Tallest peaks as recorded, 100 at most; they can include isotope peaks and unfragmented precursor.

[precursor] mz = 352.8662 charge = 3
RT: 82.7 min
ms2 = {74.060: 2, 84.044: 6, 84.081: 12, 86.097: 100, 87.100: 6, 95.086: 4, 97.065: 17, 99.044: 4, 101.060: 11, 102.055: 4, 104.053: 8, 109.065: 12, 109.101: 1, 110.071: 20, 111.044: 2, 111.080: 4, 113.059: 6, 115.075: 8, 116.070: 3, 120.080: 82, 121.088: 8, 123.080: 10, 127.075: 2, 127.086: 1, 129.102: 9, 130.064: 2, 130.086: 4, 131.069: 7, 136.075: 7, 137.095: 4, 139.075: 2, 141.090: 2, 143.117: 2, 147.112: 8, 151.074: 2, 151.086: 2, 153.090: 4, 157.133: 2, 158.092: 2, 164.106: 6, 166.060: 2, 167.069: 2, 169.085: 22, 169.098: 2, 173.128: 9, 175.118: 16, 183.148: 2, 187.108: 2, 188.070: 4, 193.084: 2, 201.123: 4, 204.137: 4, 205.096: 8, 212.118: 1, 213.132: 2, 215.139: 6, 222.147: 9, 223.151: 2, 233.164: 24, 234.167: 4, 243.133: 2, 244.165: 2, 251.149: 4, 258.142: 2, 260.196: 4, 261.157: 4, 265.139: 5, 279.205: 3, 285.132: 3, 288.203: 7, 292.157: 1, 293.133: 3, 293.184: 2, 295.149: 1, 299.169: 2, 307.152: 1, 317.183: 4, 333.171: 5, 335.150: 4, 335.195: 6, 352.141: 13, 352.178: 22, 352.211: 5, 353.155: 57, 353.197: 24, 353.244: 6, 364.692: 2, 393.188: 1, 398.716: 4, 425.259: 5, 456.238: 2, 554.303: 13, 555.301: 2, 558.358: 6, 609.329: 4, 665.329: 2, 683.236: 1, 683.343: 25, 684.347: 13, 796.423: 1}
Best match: LFLEEHIR
Assignment confidence: firm
Mods: none
Elemental formula: C49H77N13O13
Monoisotopic mass: 1055.5764 Da
Protein match: Protein FAM81A (Fam81a, Q3UXZ6)
Protein's organism: Mus musculus
Measured neutral mass: 1055.577 Da
Order not shown by the fragments: L1-F2
Fragment ions: imm(E-18) at 84.044; imm(L/I) at 86.097; imm(L/I) iso1 at 87.100; imm(E) at 102.055; imm(H) at 110.071; imm(F) at 120.080; y1-17 at 158.092; y1 at 175.118; y3^2+ at 213.132; int. LE-28 at 215.139; a2 at 233.164; a2 iso1 at 234.167; int. LE at 243.133; int. HI at 251.149; b2 at 261.157; y2 at 288.203; y5-18^2+ at 333.171; y6^2+ at 398.716; y3 at 425.259; y4 at 554.303; y5-18 at 665.329; y5 at 683.343; y5 iso1 at 684.347; y6 at 796.423

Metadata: The sample was sourced from Mus musculus. Sample conditions: treatment: proximity labeling with Lamp1 bait. The proteins had been digested by trypsin. The fragmentation method was HCD, and the measurements were made on Q Exactive.